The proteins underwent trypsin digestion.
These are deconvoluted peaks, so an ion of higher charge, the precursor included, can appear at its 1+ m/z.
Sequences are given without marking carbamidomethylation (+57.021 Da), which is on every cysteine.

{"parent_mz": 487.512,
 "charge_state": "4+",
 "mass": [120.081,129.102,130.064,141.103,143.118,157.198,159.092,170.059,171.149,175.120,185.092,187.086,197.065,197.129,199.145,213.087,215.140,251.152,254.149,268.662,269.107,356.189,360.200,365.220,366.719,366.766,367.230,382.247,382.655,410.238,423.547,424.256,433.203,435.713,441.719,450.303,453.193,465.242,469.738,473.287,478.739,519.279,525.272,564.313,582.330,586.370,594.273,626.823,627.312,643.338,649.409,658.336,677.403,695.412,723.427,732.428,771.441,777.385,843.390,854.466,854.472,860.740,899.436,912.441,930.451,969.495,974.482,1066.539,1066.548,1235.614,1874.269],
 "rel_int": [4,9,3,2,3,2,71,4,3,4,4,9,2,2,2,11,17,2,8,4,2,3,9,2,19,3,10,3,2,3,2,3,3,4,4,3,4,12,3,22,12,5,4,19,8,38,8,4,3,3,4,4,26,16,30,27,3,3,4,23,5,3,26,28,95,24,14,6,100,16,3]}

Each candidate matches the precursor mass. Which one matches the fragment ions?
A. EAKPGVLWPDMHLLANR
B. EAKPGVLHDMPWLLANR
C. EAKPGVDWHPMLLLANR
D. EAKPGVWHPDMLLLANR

(A)
Matched b and y ions by option: 12 for A, 7 for B, 5 for C and 5 for D.

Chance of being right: 99%
Assigned peaks: y1 (175.12); y3 (360.20); y4 (473.29); y5 (586.37); y6 (723.43); y7 (854.47); y8 (969.50); y9 (1066.55); y9³⁺ (356.19); y10²⁺ (626.82); b6 (582.33); b7 (695.41); y9-NH3²⁺ (525.27); y10-NH3 (1235.61); b5-H2O (465.24); b6-H2O (564.31); b7-H2O (677.40); int(PD-CO) (185.09); int(PD) (213.09); int(HL) (251.15); int(PGV) (254.15); int(MH) (269.11); int(KPGV) (382.25); int(PDMHL) (594.27); immonium W (159.09)